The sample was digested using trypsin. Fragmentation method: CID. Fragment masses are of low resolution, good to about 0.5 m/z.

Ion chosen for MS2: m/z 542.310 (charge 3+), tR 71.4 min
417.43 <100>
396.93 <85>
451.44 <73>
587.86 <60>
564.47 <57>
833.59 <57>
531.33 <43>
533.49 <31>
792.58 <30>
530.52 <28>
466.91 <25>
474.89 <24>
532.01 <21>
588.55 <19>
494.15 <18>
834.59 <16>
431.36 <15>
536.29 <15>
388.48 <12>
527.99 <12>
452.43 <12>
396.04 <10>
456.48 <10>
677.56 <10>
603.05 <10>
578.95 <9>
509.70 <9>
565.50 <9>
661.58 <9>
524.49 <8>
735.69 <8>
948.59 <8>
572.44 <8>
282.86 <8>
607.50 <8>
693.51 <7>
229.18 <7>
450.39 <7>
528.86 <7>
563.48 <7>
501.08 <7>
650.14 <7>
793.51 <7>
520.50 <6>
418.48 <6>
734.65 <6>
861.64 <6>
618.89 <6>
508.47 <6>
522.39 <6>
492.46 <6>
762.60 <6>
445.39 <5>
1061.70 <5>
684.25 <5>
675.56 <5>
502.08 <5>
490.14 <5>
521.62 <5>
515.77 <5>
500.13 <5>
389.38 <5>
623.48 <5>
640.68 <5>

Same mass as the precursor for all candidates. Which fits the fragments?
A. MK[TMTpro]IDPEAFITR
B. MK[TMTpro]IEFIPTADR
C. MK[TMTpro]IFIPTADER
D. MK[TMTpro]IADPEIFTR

Pick A, MK[TMTpro]IDPEAFITR. Compare the matched b and y ions: 18 for A, 8 for B, 9 for C and 10 for D.

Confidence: confident
Peak identities: 282.86 b(2)²⁺, 396.93 b(4)²⁺, 417.43 y(7)²⁺, 445.39 b(5)²⁺, 474.89 y(8)²⁺, 509.70 b(6)²⁺, 522.39 y(9)-H2O²⁺, 531.33 y(9)²⁺, 564.47 b(2), 565.50 b(2) 13C, 607.50 y(5), 618.89 b(8)²⁺, 675.56 b(9)²⁺, 677.56 b(3), 792.58 b(4), 793.51 b(4) 13C, 833.59 y(7), 834.59 y(7) 13C, 948.59 y(8), 1061.70 y(9)